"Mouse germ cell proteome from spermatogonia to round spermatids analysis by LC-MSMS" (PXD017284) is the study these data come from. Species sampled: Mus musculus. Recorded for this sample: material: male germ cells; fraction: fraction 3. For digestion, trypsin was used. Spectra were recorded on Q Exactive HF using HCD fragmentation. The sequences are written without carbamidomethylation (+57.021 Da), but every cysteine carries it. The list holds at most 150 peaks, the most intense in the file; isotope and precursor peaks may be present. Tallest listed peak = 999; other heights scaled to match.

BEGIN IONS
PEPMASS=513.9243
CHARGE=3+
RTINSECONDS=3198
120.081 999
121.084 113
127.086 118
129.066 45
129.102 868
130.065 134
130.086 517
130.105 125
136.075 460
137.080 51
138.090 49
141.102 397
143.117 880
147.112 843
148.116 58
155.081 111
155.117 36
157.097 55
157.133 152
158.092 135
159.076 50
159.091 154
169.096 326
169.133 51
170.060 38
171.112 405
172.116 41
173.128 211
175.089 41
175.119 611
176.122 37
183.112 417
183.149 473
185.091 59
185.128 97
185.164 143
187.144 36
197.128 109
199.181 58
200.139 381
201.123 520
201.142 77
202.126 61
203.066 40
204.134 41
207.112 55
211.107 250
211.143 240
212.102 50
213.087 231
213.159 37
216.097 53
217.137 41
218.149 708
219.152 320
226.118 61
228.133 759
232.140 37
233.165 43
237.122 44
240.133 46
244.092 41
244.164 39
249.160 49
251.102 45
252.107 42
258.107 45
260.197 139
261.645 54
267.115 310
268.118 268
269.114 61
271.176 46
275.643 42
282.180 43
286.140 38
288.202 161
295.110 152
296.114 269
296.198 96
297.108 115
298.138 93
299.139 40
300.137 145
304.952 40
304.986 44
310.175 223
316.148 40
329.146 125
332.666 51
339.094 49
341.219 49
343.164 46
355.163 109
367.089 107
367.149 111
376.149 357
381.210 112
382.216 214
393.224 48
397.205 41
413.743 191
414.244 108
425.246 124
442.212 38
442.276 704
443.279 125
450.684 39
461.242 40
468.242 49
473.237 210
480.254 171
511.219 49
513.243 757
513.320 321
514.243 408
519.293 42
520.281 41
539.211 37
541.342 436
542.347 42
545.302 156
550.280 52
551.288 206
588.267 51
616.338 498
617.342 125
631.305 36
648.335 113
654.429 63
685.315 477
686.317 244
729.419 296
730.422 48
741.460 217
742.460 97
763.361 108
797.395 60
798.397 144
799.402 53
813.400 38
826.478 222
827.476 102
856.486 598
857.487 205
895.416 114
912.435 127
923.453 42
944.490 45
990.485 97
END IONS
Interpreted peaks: 129.102 y1-H2O; 130.086 y1-NH3; 130.105 y1-H2O 13C; 141.102 a2; 147.112 y1; 148.116 y1 13C; 169.096 b2; 260.197 y2; 275.643 b5++; 300.137 b3; 332.666 b6++; 520.281 y4; 550.280 b5; 631.305 y5-NH3; 648.335 y5; 763.361 y6; 990.485 y8
Possible sequences:
1) PAMLHNIDQEMLK	90%
Modifications: none
Formula: C66H110N18O20S2
Precursor mass error: -4.8 ppm
Bond coverage: 9 of 12
Protein: COP9 signalosome complex subunit 3 (Cops3, O88543)
Taxon: Mus musculus
Measured neutral mass: 1538.751 Da
Cleavage: one end was not made by the enzyme